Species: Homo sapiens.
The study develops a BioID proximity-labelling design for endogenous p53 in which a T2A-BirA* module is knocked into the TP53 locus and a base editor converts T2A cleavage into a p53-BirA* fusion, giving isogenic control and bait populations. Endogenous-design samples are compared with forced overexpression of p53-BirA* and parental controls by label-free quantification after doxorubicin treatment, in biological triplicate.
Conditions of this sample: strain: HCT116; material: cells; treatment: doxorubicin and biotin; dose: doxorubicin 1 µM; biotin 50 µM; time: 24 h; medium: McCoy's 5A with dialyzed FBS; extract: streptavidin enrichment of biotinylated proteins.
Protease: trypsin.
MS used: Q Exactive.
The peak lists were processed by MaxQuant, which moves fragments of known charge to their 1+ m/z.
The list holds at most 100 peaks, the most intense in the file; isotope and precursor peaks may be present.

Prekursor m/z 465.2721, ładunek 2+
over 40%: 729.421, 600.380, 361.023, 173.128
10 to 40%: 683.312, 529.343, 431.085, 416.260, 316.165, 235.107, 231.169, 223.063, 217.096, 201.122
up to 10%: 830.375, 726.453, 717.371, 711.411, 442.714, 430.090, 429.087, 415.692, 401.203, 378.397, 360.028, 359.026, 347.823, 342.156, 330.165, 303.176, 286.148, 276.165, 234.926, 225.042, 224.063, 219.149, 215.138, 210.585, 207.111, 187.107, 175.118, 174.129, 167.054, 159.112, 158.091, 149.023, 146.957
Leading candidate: SLEALLQR
Reliability: very strong
PTMs: none
Theoretical neutral mass: 928.5342 Da
Precursor error: -4.9 ppm
Matched intensity: 56%
Cleavages seen: 6 of 7
Protein: Pre-mRNA-processing factor 6 (PRPF6, O94906)
Precursor neutral mass: 928.530 Da
Peptide ends: one end was not made by the enzyme
Fragment ions:
158.091  y1-NH3
173.128  a2
174.129  a2 13C
175.118  y1
201.122  b2
286.148  y2-NH3
303.176  y2
330.165  b3
401.203  b4
416.260  y3
529.343  y4
600.380  y5
711.411  y6-H2O
729.421  y6